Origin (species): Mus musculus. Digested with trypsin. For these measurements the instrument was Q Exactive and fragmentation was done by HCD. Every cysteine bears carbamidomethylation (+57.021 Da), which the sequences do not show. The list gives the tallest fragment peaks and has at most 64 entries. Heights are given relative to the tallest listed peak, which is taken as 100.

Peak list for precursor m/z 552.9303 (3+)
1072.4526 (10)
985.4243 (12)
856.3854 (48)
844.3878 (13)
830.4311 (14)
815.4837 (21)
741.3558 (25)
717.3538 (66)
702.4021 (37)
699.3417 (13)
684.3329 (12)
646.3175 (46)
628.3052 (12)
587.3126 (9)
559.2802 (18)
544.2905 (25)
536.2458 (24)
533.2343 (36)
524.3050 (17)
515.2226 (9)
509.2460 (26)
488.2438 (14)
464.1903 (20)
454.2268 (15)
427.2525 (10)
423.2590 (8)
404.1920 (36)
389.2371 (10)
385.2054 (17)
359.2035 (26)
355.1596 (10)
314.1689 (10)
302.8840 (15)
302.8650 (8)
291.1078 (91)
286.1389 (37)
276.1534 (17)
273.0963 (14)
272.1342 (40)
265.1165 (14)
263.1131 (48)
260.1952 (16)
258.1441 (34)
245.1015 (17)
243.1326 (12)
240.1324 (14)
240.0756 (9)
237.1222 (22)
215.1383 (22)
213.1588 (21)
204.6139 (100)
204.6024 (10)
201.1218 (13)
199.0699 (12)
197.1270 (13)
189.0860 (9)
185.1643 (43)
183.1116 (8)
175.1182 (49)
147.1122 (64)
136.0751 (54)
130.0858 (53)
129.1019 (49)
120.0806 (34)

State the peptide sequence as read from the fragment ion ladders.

Precursor: m/z 552.9303; charge: 3+; neutral mass: 1655.769 Da.

y series read C-terminus first; origin at water plus a proton (19.018):
y1 147.1122: +128.0944 = K
y2 260.1952: +113.0830 = L/I
y3 423.2590: +163.0638 = Y
y4 524.3050: +101.0460 = T
y5 684.3329: +160.0279 = C(+57.02)
y6 741.3558: +57.0229 = G
y7 856.3854: +115.0296 = D
y8 985.4243: +129.0389 = E
y9 1072.4526: +87.0283 = S
Final y -> MH+: 584.32 = a gap, not read here

b series, reading in from the N-terminus, initial value a proton (1.007):
b2 213.1588: +212.1515 = a gap that may be L/I + V (this step gives no order)
b4 385.2054: +172.0466 = a gap that may be D + G (this step gives no order)

From b 385.2054, y 1072.4526 and the neutral mass: 200.13 = a gap that may be L/I + S, or T + V (this step gives no order)

Putting the steps together: <212.1515><172.0466><200.13>SEDGCTYLK. This is not a full sequence. Mass does not tell L from I, so L stands for either.

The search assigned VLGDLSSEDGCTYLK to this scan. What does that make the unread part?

212.1515 = VL (calculated 212.152)
172.0466 = GD (calculated 172.048)
200.13 = LS (calculated 200.116)
The whole peptide comes to 1655.771 Da, against 1655.769 measured.

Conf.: 99%
Peak annotations:
129.1019,y1-H2O
130.0858,y1-NH3
136.0751,Imm-Y
147.1122,y1
185.1643,a2
213.1588,b2
260.1952,y2
286.1389,int. LGD
385.2054,b4
423.2590,y3
524.3050,y4
684.3329,y5
741.3558,y6
856.3854,y7
985.4243,y8
1072.4526,y9